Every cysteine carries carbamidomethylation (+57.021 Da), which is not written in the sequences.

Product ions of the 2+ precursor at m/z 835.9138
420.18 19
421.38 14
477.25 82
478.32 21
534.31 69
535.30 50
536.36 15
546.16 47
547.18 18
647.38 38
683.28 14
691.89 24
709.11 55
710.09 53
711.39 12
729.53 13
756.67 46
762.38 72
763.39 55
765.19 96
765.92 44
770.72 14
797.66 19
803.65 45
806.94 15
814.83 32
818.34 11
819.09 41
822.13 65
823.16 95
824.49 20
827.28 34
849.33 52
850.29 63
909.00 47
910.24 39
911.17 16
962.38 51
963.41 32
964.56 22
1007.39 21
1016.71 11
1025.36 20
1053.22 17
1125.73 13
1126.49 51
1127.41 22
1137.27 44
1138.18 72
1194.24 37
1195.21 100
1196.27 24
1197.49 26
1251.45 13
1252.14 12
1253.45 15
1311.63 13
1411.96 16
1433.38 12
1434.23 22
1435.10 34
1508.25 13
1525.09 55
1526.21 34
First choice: (+43.01)-VFANAYLSDLGGCIK
Probability: 90%
Modifications: carbamylation on the N-terminus; Monoisotopic mass: 1669.8134 Da; Mass error: -0.2 ppm; Backbone bonds with an ion: 8 of 14; From protein: Aldehyde dehydrogenase 1A1 (Aldh1a1, P24549); Position in protein: 114-128
Peak labels:
ion	m/z
y4	477.25
y7	762.38
y5	534.31
b7	822.13
b6	709.11
y8	849.33
y9	962.38
b5	546.16
b10	1137.27
y6	647.38
y9 13C	963.41
b9-17	1007.39
y4 13C	478.32
y3	420.18
b5 13C	547.18
b12	1251.45

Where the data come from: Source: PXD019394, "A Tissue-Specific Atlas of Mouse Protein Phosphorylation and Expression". Derived from Mus musculus. The digesting enzyme was trypsin. Spectra were acquired by CID fragmentation; the instrument was LTQ Orbitrap. Expect fragment mass errors of up to 0.5 m/z.